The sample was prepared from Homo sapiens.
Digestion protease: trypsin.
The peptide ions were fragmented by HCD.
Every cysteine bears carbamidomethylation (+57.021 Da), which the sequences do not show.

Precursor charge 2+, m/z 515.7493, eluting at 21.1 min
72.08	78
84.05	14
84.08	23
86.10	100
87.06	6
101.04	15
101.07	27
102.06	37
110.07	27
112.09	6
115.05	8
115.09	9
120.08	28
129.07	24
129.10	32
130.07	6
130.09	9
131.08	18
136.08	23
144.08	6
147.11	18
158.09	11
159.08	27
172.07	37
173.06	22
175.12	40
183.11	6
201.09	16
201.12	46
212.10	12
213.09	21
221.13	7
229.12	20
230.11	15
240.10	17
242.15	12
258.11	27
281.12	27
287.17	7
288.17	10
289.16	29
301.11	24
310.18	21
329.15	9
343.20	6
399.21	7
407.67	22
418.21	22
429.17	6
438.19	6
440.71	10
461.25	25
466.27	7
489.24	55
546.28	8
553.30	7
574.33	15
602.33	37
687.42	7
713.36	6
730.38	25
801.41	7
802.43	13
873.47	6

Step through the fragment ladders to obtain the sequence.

Precursor at m/z 515.7493 and 2+, hence neutral mass 1029.484 Da.

Here is the y series, read from the C-terminus and starting from water plus a proton (19.018):
y1 175.12: +156.10 = R
y? 289.16: +114.04 = maybe N, or G + G
y? 418.21: +129.05 = E
y? 489.24: +71.03 = A
y? 602.33: +113.09 = L/I
y? 730.38: +128.05 = Q
From: last y ion; to: whole peptide (MH+); difference: 300.11 = a mass that would fit H + Y, or N + W

b fragments, read from the N-terminus, starting with one proton (1.007):
b1 101.04: +100.03 = G with the terminal +43.01
b2 172.07: +71.03 = A
b3 301.11: +129.04 = E
b4 429.17: +128.06 = Q

Reading, N- to C-terminus: (+43.01)-GAEQLAE(114.04 Da)R (unresolved stretches are given as masses). L stands for leucine or isoleucine, which have the same mass.

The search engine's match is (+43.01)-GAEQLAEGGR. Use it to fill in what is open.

Gap 114.04 -> GG (114.043)
Its calculated mass is 1029.484 Da, and the precursor gives 1029.484.

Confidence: confident, 99%
Explained peaks: imm(E-18) at 84.05 | imm(L/I) at 86.10 | b1 at 101.04 | imm(Q) at 101.07 | imm(E) at 102.06 | imm(R-17) at 112.09 | a2 at 144.08 | y1-17 at 158.09 | b2 at 172.07 | y1 at 175.12 | internal-AEG-18 at 240.10 | internal-AEG at 258.11 | y3 at 289.16 | b3 at 301.11 | internal-AEQ at 329.15 | y4 at 418.21 | b4 at 429.17 | y5 at 489.24 | y6 at 602.33 | y7-17 at 713.36 | y7 at 730.38